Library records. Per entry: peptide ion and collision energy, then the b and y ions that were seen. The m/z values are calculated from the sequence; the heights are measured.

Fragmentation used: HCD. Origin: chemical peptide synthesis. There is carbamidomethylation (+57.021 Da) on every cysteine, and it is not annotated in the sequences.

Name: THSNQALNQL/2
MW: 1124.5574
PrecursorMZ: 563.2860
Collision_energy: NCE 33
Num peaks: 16
132.102 8 y1
239.114 30 b2
260.160 11 y2
284.627 16 b5++
320.146 18 b6++
326.146 6 b3
374.203 7 y3
376.688 4 b7++
433.709 3 b8++
440.189 9 b4
497.739 7 b9++
568.247 48 b5
639.284 100 b6
752.369 46 b7
866.411 20 b8
994.470 5 b9

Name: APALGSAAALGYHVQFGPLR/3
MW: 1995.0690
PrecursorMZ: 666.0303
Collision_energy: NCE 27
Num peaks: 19
169.097 18 b2
240.134 33 b3
353.218 22 b4
410.240 6 b5
477.269 8 y8++
558.801 4 y9++
587.312 8 y10++
590.809 6 b13++
640.343 5 b14++
643.854 9 y11++
679.372 15 y12++
714.891 15 y13++
717.404 7 y6
750.410 11 y14++
793.926 21 y15++
816.473 9 y7
822.436 100 y16++
878.978 29 y17++
914.497 41 y18++

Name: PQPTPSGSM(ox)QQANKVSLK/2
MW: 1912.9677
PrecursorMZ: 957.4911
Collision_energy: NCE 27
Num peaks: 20
226.119 42 b2
260.197 2 y2
347.229 12 y3
424.219 14 b4
446.297 4 y4
574.392 4 y5
653.843 2 y12++
688.435 3 y6
745.885 29 y14++
759.472 3 y7
784.380 2 b15++
796.409 3 y15++
844.935 100 y16++
884.438 2 b17++
908.965 2 y17++
1306.678 2 y12
1468.685 2 b14
1490.763 21 y14
1591.811 2 y15
1688.864 16 y16

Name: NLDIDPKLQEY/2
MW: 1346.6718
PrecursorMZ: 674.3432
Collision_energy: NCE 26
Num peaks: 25
182.081 14 y1
228.134 83 b2
311.124 7 y2
343.161 44 b3
389.211 1 y6++
439.182 2 y3
456.245 11 b4
503.266 1 y8++
519.285 1 b9++
552.266 2 y4
560.780 1 y9++
571.272 11 b5
583.806 5 b10++
617.322 2 y10++
668.325 1 b6
680.361 3 y5
777.414 100 y6
796.420 1 b7
892.441 37 y7
909.504 6 b8
1005.525 25 y8
1037.563 16 b9
1120.552 70 y9
1166.605 7 b10
1233.636 1 y10

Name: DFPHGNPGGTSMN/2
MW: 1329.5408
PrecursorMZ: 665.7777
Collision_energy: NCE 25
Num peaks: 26
133.061 100 y1
263.103 8 b2
264.101 67 y2
351.133 24 y3
383.169 2 b7++
411.680 4 b8++
440.191 9 b9++
452.181 7 y4
490.715 17 b10++
497.214 9 b4
509.202 8 y5
534.231 29 b11++
534.730 29 y11++
554.236 7 b5
566.224 4 y6
599.751 16 b12++
663.277 67 y7
668.279 87 b6
765.331 6 b7
822.353 20 b8
834.341 2 y9
879.374 19 b9
980.422 33 b10
1067.454 52 b11
1068.453 24 y11
1198.495 28 b12